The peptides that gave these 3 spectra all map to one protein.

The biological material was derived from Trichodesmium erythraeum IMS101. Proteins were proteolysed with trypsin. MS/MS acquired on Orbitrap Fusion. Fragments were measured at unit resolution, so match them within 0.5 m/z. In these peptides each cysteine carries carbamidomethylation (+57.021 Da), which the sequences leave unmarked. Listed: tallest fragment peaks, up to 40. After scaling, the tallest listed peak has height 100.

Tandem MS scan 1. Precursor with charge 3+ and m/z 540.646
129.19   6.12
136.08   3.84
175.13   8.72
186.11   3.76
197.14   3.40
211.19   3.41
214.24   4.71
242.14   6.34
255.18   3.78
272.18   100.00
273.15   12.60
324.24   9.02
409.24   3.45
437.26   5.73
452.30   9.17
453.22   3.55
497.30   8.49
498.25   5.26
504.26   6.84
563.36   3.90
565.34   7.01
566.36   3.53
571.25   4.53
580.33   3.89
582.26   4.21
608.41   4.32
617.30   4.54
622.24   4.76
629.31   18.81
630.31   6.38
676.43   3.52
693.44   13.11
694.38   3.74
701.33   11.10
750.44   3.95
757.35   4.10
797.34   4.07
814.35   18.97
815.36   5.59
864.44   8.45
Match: IQKPLLIGQGANDPR (0.99)
Peaks accounted for:
272.18 y2
814.35 y8
629.31 y6
693.44 b6
175.13 y1
497.30 y14-H2O+++ or y14-NH3+++
630.31 y6 M+1
242.14 b2
815.36 y8 M+1
214.24 a2
757.35 y7
797.34 y8-NH3
563.36 b5-NH3
580.33 b5
255.18 y2-NH3
694.38 b6 M+1
676.43 b6-NH3

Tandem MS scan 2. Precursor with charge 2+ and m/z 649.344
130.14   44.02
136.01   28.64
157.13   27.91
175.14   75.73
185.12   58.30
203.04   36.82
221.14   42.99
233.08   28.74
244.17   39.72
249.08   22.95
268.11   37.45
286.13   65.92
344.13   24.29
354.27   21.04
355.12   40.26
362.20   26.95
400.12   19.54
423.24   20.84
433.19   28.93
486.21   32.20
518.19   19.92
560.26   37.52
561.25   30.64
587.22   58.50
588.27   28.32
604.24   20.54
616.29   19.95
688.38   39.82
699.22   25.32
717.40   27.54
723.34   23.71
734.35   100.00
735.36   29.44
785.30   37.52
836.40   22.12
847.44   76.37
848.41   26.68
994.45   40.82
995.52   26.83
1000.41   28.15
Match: TTTFLFTNQPK (0.99)
Peaks accounted for:
734.35 y6
847.44 y7
175.14 a2
286.13 b3-H2O
587.22 y5
185.12 b2-H2O
994.45 y8
355.12 y3-NH3
244.17 y2
203.04 b2
486.21 y4
735.36 y6 M+1
433.19 b4-H2O
588.27 y5 M+1
717.40 y6-NH3
995.52 y8 M+1
848.41 y7 M+1
423.24 a4

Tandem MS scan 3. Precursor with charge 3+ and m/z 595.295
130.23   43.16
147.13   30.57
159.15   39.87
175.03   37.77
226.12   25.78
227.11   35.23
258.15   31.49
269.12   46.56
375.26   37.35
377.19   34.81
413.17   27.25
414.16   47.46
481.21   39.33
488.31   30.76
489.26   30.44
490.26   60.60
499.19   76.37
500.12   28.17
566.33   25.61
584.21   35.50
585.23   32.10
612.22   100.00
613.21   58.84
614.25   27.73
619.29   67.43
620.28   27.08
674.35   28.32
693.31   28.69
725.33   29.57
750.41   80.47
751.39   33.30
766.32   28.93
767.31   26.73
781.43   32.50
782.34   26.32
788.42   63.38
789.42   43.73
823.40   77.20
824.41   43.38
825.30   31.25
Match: MHDDLIDGVNWLVEK (0.99)
Peaks accounted for:
612.22 b5
499.19 b4
788.42 y6
269.12 b2
159.15 immonium W
481.21 b4-H2O
375.26 y3
488.31 y4
147.13 y1
725.33 b6
674.35 y5
500.12 b4 M+1

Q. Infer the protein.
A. Peptidase S9, prolyl oligopeptidase active site region (Tery_2052, Q113N1).

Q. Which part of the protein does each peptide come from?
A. TTTFLFTNQPK (339-349), MHDDLIDGVNWLVEK (444-458), IQKPLLIGQGANDPR (545-559).

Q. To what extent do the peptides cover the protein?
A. They cover 41 of 630 residues (7%).